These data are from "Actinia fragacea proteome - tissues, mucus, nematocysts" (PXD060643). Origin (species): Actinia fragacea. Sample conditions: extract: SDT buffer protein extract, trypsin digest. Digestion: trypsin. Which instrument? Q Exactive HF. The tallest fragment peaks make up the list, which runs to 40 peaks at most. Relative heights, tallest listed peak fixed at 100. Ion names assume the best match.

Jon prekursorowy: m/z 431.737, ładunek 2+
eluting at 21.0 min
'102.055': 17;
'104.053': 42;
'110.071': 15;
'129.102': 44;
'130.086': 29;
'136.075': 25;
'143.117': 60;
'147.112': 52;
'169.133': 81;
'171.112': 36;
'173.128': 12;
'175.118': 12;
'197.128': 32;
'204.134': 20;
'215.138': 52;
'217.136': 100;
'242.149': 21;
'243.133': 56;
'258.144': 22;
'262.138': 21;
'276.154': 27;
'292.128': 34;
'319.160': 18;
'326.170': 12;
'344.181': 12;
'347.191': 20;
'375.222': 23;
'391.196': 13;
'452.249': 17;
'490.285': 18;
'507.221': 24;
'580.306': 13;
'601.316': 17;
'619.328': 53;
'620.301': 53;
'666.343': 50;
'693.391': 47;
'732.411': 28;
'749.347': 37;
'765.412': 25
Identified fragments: 147.112 (y1), 262.138 (y2), 375.222 (y3), 666.343 (y5), 765.412 (y6), 197.128 (b2), 129.102 (y1-18), 130.086 (y1-17), 169.133 (a2), 391.196 (VYQ internal), 136.075 (immonium Y)
Peptide call: PVYQIDK
Conf.: secure
Other candidates: nothing close
PTMs: none
Chemical formula: C40H63N9O12
Monoisotopic mass: 861.4596 Da
Matched intensity: 31%
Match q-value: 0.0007
Source protein: Uncharacterized protein LOC116301600 isoform X1 (LOC116301600, A0A6P8III6)
Neutral mass: 861.459 Da